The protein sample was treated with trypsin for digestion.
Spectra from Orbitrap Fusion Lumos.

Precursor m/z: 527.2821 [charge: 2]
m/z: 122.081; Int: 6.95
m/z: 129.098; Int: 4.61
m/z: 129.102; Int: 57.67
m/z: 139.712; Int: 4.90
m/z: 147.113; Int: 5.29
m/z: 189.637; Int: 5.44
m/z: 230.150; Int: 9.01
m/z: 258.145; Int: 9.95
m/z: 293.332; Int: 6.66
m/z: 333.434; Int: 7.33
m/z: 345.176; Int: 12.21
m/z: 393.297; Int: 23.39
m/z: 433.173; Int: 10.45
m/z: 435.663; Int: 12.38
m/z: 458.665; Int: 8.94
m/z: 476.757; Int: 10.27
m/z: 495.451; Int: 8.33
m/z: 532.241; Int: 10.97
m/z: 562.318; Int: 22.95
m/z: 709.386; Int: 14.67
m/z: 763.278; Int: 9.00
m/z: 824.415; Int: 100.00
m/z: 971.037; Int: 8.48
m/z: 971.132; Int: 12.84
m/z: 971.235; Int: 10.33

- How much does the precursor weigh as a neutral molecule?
  1052.550 Da, obtained as 2 × (m/z − 1.00728).

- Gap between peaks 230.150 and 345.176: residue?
  For a gap of 115.026, the match is aspartate (D), with residue mass 115.027.

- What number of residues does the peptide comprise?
  9 residues in total.

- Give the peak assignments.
  147.113: y1, 562.318: y5, 709.386: y6, 824.415: y7, 476.757: y8²⁺, 230.150: b2, 345.176: b3, 129.102: y1-H2O, 258.145: y2-NH3

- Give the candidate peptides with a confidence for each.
  TKDFTSVQK 99%

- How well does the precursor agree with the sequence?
  Taking 527.2824 as the calculated m/z, the error equals -0.5 ppm.